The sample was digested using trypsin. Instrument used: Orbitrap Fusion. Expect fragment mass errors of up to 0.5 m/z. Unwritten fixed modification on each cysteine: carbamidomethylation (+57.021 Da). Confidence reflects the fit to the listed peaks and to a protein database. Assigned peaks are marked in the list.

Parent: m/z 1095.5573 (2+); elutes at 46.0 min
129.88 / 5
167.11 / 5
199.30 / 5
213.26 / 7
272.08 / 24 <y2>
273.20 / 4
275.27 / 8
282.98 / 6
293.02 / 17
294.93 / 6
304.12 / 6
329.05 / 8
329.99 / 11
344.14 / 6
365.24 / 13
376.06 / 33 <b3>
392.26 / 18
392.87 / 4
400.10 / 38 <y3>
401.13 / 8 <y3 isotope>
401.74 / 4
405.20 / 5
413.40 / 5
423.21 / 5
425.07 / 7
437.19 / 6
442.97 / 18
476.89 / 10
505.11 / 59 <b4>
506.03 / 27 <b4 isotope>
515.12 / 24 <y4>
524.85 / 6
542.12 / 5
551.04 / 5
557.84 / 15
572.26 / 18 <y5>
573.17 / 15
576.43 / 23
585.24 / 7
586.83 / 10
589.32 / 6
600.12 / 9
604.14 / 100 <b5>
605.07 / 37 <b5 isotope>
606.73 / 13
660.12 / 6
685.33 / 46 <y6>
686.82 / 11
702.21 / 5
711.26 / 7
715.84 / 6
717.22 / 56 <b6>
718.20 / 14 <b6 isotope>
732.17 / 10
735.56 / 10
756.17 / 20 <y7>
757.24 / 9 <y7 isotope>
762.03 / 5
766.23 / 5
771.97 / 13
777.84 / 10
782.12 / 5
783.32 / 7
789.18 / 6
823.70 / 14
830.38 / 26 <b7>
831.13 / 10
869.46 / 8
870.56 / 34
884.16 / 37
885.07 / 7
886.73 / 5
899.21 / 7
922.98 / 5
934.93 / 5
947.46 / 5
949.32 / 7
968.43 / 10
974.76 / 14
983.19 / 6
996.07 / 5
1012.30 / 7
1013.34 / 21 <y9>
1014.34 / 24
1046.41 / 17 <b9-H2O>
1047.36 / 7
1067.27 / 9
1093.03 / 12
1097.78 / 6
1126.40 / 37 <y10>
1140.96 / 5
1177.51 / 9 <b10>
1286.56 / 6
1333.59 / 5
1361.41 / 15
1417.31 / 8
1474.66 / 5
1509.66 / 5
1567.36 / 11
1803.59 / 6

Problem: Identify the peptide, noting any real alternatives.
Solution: (pyro)-QTYEVLLSFIQEALGDQPR, 0.99

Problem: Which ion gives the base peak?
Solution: For m/z 604.14, the assignment is b5: the first 5 residues (QTYEV), charge 1+.

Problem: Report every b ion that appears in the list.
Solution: b3, b4, b5, b6, b7 and b10.